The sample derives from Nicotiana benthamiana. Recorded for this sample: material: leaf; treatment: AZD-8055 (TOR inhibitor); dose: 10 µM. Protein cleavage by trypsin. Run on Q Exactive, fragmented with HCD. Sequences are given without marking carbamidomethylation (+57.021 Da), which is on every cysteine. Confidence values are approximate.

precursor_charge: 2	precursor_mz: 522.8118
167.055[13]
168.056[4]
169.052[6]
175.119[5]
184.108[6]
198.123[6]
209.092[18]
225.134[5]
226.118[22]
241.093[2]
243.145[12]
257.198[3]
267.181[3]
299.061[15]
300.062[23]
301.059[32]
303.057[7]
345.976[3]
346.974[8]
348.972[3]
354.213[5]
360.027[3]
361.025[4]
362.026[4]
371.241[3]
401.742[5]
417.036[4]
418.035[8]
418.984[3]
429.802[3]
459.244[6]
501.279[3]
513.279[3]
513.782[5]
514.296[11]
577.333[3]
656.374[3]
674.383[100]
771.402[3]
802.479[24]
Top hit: NKKPTITSR
Estimated confidence: firm
Other possibilities: none in contention
Modified residues: none | Molecular formula: C44H81N15O14 | Calculated monoisotopic mass: 1043.6087 Da | Share of listed intensity explained: 50% | Cleavages seen: 4 of 8 | Precursor neutral mass: 1043.609 Da | Specificity: one end was not made by the enzyme
Explained peaks:
175.119  y1
225.134  b2-H2O
226.118  b2-NH3
243.145  b2
257.198  int. KK
354.213  b3-NH3
371.241  b3
401.742  y7^2
514.296  parent-NH3^2
577.333  y5
656.374  y6-H2O
674.383  y6
802.479  y7